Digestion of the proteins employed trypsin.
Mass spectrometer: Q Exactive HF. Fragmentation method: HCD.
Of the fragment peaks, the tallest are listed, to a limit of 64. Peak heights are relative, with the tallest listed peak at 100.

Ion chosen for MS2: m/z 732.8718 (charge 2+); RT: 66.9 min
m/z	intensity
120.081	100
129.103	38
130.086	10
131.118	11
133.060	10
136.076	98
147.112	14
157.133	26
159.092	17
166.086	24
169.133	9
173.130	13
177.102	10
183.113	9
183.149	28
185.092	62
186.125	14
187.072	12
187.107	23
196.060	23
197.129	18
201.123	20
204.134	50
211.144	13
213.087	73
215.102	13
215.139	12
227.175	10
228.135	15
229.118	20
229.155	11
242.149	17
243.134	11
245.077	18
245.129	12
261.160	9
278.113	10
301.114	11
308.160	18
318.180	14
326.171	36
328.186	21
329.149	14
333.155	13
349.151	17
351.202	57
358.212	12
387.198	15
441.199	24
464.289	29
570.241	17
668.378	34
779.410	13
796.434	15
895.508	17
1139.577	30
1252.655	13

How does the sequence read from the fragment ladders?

Precursor: m/z 732.8718; charge: 2+; neutral mass: 1463.729 Da.

y-ion ladder, read starting at the C-terminus, from H2O plus a proton (19.018):
y1 147.112: +128.094 = K
y2 204.134: +57.022 = G
y3 351.202: +147.068 = F
y4 464.289: +113.087 = L/I
y6 668.378: +204.089 = a gap that may be F + G (this step gives no order)
y7 796.434: +128.056 = Q
y8 895.508: +99.074 = V
y10 1139.577: +244.069 = a gap that may be D + E, or M(+15.99) + P (this step gives no order)
y11 1252.655: +113.078 = L/I
Delta (MH+ - last y): 212.08 = a gap that may be D + P (this step gives no order)

b ladder as read from the N-terminus, with a proton (1.007) as the base:
b2 213.087: +212.080 = a gap that may be D + P (this step gives no order)
b3 326.171: +113.084 = L/I
b4 441.199: +115.028 = D
b5 570.241: +129.042 = E

Combined: <212.080>LDEVQ<204.089>LFGK. These steps give only the mass of each gap. L stands for leucine or isoleucine, which have the same mass.

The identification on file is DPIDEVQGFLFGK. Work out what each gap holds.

212.080: DP, 212.080 by calculation
204.089: GF, 204.090 by calculation
The peptide's calculated mass is 1463.730 Da.

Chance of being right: 99%
Marked peaks: 120.08: imm. F | 213.09: b2 | 185.09: a2 | 351.20: y3 | 204.13: y2 | 129.10: y1-H2O | 326.17: b3 | 668.38: y6 | 1139.58: y10 | 464.29: y4 | 183.15: PI-CO internal | 441.20: b4 | 187.11: y2-NH3 | 229.12: ID internal | 201.12: ID-CO internal | 245.08: DE internal | 308.16: b3-H2O | 570.24: b5 | 895.51: y8 | 228.14: VQ internal | 796.43: y7 | 318.18: GFL internal | 186.13: y2-H2O | 147.11: y1 | 1252.66: y11 | 333.16: QGF internal | 779.41: y7-NH3 | 211.14: PI internal | 130.09: y1-NH3 | 261.16: FL internal